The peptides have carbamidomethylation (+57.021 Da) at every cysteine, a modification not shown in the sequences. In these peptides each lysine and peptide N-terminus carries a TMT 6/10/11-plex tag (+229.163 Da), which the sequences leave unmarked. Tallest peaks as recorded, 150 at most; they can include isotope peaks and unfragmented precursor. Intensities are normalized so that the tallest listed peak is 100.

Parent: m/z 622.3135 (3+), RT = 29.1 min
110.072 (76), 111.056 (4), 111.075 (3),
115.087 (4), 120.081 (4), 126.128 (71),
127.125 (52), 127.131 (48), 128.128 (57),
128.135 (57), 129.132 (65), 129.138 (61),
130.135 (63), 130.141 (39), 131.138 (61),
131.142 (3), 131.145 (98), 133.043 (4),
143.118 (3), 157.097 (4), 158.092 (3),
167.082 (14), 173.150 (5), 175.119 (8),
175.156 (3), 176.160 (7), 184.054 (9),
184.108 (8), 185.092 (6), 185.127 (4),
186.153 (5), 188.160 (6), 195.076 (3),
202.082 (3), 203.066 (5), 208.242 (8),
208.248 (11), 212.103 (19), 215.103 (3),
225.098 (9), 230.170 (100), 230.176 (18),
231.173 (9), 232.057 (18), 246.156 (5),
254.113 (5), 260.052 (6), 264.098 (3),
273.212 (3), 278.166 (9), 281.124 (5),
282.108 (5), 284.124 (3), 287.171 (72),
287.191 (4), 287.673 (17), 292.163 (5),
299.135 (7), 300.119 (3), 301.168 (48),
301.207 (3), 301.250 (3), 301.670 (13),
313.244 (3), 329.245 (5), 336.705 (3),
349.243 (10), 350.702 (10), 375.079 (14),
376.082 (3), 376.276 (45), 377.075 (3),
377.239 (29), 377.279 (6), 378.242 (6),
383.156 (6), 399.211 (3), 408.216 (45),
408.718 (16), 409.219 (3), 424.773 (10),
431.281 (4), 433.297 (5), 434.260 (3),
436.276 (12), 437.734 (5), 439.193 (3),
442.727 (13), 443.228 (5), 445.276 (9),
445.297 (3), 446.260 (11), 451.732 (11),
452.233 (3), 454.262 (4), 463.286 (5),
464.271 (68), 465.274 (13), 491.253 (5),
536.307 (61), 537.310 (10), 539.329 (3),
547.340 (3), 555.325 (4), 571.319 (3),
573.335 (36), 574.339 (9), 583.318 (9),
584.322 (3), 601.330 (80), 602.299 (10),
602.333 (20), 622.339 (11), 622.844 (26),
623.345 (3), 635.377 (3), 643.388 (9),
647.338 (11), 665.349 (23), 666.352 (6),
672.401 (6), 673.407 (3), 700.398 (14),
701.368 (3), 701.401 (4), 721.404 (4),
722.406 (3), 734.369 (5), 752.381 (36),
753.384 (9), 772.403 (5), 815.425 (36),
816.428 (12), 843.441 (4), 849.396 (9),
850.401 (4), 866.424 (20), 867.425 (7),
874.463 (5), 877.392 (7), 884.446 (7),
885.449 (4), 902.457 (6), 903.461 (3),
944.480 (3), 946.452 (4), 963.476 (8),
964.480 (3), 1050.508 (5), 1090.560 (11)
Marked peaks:
  376.28 y1+ +K
  536.31 y2+ +C
  665.35 y3+ +E
  752.38 y4+ +S
  866.42 y5+ +N
  963.48 y6+ +P
  1050.51 y7+ +S
  377.24 b1+ +F
  464.27 b2+ +S
  601.33 b3+ +H
  301.17 b3++
  700.40 b4+ +V
  350.70 b4++
  815.43 b5+ +D
  408.22 b5++
  902.46 b6+ +S
  451.73 b6++
  647.34 y3-H2O+
  734.37 y4-H2O+
  849.40 y5-NH3+
  946.45 y6-NH3+
  446.26 b2-H2O+
  583.32 b3-H2O+
  292.16 b3-H2O++
  399.21 b5-H2O++
  884.45 b6-H2O+
  442.73 b6-H2O++
  491.25 b7-H2O++
  349.24 a1+
  436.28 a2+
  573.34 a3+
  672.40 a4+
  874.46 a6+
  157.10 SP-CO internal
  167.08 SP-H2O internal
  184.11 PN-CO internal
  185.09 SP internal
  202.08 NS internal
  203.07 DS internal
  212.10 PN internal
  215.10 VD internal
  225.10 SH internal
  281.12 SPN-H2O internal
  282.11 DSP-H2O internal
  299.14 SPN internal
  300.12 DSP internal
  439.19 SHVD internal
  110.07 Imm-H
  120.08 Imm-F
  133.04 Imm-C(cam)
  230.17 whole tag
  126.13 reporter ion
  127.13 reporter ion
  127.13 reporter ion
  128.13 reporter ion
  128.14 reporter ion
  129.13 reporter ion
  129.14 reporter ion
  130.14 reporter ion
  130.14 reporter ion
  131.14 reporter ion
  131.14 reporter ion
  131.15 reporter ion
  111.08 Imm-H isotope
  231.17 whole tag isotope
  301.67 b3++ isotope
  377.28 y1+ isotope
  378.24 b1+ isotope
  408.72 b5++ isotope
  409.22 b5++ 2nd isotope
  443.23 b6-H2O++ isotope
  452.23 b6++ isotope
  465.27 b2+ isotope
  537.31 y2+ isotope
  574.34 a3+ isotope
  584.32 b3-H2O+ isotope
  602.33 b3+ isotope
  666.35 y3+ isotope
  673.41 a4+ isotope
  701.40 b4+ isotope
  753.38 y4+ isotope
  816.43 b5+ isotope
  850.40 y5-NH3+ isotope
  867.43 y5+ isotope
  885.45 b6-H2O+ isotope
  903.46 b6+ isotope
  964.48 y6+ isotope
Peptide matches:
1. FSHVDSPNSECK	0.99
Calculated monoisotopic mass: 1863.9191 Da
Mass error: -0.2 ppm
Share of listed intensity explained: 80%
Bonds covered: 11 of 11
Protein: Sickle tail protein homolog (KIAA1217, Q5T5P2)
Species: Homo sapiens
Precursor neutral mass: 1863.919 Da
Residues whose order the peaks leave open: none

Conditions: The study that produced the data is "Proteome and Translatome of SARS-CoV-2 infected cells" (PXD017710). The sample under study is from Homo sapiens. Experimental condition: run type: fraction series; material: cells; fraction: 7. The protease here was trypsin. The mass spectrometer used was Q Exactive HF, with HCD as the fragmentation method.